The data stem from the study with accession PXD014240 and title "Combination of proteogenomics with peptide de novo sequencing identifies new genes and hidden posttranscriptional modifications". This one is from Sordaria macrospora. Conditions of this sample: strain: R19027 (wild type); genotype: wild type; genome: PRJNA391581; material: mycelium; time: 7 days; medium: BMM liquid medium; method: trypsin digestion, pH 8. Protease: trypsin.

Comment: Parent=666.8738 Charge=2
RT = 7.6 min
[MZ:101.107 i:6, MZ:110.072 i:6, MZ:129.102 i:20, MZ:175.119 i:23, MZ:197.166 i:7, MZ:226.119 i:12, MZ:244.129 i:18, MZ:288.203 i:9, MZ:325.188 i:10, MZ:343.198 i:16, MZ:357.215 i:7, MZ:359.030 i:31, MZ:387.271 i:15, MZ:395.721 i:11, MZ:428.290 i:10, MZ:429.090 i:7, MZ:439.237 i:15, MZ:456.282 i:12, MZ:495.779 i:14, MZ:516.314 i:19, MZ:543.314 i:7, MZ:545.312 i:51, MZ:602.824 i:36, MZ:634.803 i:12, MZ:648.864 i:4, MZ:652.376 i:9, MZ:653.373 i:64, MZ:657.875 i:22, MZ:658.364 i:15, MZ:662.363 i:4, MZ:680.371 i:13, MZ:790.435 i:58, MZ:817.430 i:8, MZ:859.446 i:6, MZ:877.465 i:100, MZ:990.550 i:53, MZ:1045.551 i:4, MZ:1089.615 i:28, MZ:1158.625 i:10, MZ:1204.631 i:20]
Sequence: KDVLSHHEVLR (prob. 0.99)
Monoisotopic mass: 1331.7310 Da | Precursor mass error: +1.5 ppm | Share of listed intensity explained: 89% | From protein: serine--tRNA ligase (SMACR_07013, A0A8S8ZA81) | Residues whose order the peaks leave open: none
Assigned peaks:
| m/z | ion |
|---|---|
| 877.465 | y7+ |
| 653.373 | y5+ |
| 790.435 | y6+ |
| 990.550 | y8+ |
| 545.312 | y9++ |
| 602.824 | y10++ |
| 1089.615 | y9+ |
| 175.119 | y1+ |
| 657.875 | p-H2O++ |
| 1204.631 | y10+ |
| 516.314 | y4+ |
| 244.129 | b2+ |
| 343.198 | b3+ |
| 658.364 | p-NH3++ |
| 387.271 | y3+ |
| 439.237 | y7++ |
| 495.779 | y8++ |
| 680.371 | b6+ |
| 456.282 | b4+ |
| 226.119 | b2-H2O+ |
| 395.721 | y6++ |
| 325.188 | b3-H2O+ |
| 428.290 | a4+ |
| 1158.625 | b10+ |
| 652.376 | a6+ |
| 288.203 | y2+ |
| 817.430 | b7+ |
| 543.314 | b5+ |
| 110.072 | immonium H |
| 101.107 | a1+ |
| 859.446 | y7-H2O+ |
| 1045.551 | b9+ |
| 662.363 | b6-H2O+ |